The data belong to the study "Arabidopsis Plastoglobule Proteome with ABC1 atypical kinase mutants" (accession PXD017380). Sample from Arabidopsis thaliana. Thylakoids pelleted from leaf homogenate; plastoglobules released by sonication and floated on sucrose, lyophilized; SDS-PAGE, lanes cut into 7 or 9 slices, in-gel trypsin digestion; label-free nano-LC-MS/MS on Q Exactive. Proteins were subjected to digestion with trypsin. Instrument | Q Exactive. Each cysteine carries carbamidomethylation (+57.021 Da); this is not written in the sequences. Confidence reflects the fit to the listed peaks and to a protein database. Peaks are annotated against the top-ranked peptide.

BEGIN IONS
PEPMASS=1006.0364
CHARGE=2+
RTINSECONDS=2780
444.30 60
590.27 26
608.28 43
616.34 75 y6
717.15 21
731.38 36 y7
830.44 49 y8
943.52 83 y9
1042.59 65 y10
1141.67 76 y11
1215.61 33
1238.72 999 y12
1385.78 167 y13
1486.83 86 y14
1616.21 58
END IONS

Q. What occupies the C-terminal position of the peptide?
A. Arginine (R)

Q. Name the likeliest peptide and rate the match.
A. TFFETFPVVLVDGDGIVR - very high

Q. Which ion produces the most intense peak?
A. The peak at m/z 1238.72 comes from y12, that is, the last 12 residues (PVVLVDGDGIVR), charge 1+.

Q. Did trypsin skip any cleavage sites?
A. No.

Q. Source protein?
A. Photosystem II CP47 reaction center protein (psbB, P56777), residues 361 to 378.